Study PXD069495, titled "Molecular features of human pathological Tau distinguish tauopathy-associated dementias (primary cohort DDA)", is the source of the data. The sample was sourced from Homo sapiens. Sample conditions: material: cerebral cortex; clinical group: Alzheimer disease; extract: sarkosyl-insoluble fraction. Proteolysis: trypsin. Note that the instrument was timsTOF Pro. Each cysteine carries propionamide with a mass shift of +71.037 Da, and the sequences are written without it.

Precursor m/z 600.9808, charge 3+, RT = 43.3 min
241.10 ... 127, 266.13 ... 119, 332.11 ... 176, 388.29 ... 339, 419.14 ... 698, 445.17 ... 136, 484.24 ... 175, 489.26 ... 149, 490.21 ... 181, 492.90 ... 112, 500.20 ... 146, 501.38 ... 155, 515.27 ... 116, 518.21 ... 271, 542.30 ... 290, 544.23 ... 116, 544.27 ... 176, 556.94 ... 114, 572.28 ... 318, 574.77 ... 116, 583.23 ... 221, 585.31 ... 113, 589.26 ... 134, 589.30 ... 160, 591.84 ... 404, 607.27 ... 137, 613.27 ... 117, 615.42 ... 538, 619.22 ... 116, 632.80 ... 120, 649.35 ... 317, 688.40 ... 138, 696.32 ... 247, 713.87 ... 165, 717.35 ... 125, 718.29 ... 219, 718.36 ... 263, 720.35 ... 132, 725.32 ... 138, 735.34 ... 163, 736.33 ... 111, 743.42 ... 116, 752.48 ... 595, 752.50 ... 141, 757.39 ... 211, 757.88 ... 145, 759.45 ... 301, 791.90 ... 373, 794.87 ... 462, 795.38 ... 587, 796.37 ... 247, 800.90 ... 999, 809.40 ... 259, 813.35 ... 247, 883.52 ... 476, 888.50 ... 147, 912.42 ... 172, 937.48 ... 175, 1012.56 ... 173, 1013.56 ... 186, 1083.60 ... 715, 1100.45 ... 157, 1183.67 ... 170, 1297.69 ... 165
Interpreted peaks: y3 = 388.29, internal-SSED = 419.14, y4 = 501.38, y9²⁺ = 542.30, y10²⁺ = 591.84, y5 = 615.42, y11²⁺ = 649.35, y12²⁺ = 713.87, y6 = 752.48, y13²⁺ = 757.39, y14-H2O²⁺ = 791.90, y14²⁺ = 800.90, y7 = 883.52, y8 = 1012.56, y8 M+1 = 1013.56, y9 = 1083.60, y11 = 1297.69
Shortlist:
1) TVSSEDVAEMHNILKK | very strong
PTMs: none
Elemental formula: C76H129N21O27S
Error: +6.6 ppm
Matched intensity: 44%
Bond coverage: 12 of 15
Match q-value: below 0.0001
Species: Homo sapiens
Residues whose order the peaks leave open: T1-V2, L14-K16